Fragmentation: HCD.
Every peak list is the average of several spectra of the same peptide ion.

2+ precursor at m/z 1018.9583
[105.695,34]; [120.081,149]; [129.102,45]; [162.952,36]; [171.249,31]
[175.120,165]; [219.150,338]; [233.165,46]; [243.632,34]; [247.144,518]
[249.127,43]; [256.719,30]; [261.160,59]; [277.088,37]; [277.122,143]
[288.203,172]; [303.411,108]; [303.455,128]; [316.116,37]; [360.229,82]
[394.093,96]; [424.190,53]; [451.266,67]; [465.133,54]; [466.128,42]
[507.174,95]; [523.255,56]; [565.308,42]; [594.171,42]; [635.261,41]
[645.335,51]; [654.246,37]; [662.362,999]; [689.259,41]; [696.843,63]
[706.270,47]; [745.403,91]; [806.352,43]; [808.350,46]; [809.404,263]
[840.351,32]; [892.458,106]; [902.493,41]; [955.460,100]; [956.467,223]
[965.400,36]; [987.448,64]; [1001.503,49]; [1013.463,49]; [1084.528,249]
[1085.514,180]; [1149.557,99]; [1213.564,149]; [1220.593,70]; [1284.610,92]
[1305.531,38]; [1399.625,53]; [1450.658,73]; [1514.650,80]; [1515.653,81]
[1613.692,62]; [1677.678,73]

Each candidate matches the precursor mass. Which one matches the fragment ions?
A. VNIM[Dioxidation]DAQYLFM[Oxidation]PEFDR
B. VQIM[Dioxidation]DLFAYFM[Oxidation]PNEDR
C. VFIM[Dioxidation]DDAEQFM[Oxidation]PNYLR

Candidate C. Count of matched b and y ions: 1 for A, 2 for B and 16 for C.

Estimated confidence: high, 99%
Assigned peaks:
- 175.120: y1
- 288.203: y2
- 451.266: y3
- 565.308: y4
- 662.362: y5
- 809.404: y6
- 956.467: y7
- 1084.528: y8
- 1213.564: y9
- 1284.610: y10
- 1399.625: y11
- 1514.650: y12
- 1677.678: y13
- 247.144: b2
- 360.229: b3
- 523.255: b4
- 645.335: y5-NH3
- 745.403: y6-CH4SO
- 892.458: y7-CH4SO
- 1149.557: y9-CH4SO
- 1220.593: y10-CH4SO
- 1450.658: y12-CH4SO
- 1613.692: y13-CH4SO
- 806.352: b7-H2O
- 219.150: a2
- 233.165: int FI-CO
- 249.127: int IM[Dioxidation]-CO
- 261.160: int FI
- 277.122: int IM[Dioxidation]
- 316.116: int DAE
- 394.093: int M[Dioxidation]DD
- 424.190: int FIM[Dioxidation]
- 465.133: int M[Dioxidation]DDA
- 507.174: int IM[Dioxidation]DD
- 120.081: immonium F
- 1085.514: y8 iso1
- 1515.653: y12 iso1